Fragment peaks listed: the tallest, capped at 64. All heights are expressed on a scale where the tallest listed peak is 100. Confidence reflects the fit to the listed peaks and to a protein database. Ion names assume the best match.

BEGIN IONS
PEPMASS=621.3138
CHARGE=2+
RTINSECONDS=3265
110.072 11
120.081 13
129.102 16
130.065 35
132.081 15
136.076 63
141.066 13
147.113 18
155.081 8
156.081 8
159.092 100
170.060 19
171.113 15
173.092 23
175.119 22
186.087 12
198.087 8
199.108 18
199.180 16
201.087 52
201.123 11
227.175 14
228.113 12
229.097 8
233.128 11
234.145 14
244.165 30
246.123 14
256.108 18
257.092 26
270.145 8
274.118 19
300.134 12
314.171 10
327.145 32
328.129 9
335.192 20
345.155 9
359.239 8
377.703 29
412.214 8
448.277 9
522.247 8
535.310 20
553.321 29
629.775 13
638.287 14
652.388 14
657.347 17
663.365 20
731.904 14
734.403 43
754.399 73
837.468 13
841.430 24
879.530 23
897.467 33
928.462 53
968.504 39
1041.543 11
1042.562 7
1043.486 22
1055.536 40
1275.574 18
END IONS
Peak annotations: 129.102 -> y1-H2O | 136.076 -> immonium Y | 147.113 -> y1 | 159.092 -> immonium W | 234.145 -> y2 | 246.123 -> a2 | 256.108 -> b2-H2O | 274.118 -> b2 | 327.145 -> b3-H2O | 335.192 -> y3 | 345.155 -> b3 | 448.277 -> y4 | 535.310 -> y5 | 663.365 -> y6 | 734.403 -> y7 | 897.467 -> y8 | 968.504 -> y9 | 1055.536 -> y10
Proposed peptide: WSAYAQSLTSK
Estimated probability: 90%
Not ruled out: none
PTMs: none; Elemental formula: C56H84N14O18; Calculated monoisotopic mass: 1240.6088 Da; Precursor mass error: +3.4 ppm; Backbone bonds with an ion: 10 of 10; Measured neutral mass: 1240.613 Da; Residues whose order the peaks leave open: none
Probable co-eluting peptide: AEISSPPAWGAR/2 at m/z 621.32, with 175.119 -> y1 | 201.087 -> b2 | 314.171 -> b3 | 657.347 -> y6 | 754.399 -> y7 | 841.430 -> y8 | 928.462 -> y9 | 1041.543 -> y10

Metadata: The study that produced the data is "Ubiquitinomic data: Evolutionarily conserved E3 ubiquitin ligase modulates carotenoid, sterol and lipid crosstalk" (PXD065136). The sample was sourced from Phaffia rhodozyma. Experimental condition: strain: CBS 6938; material: cells; time: 12 h culture; extract: K-ε-GG ubiquitin remnant peptide enrichment. Proteins were subjected to digestion with trypsin. Instrument: Q Exactive HF-X; fragmentation: HCD.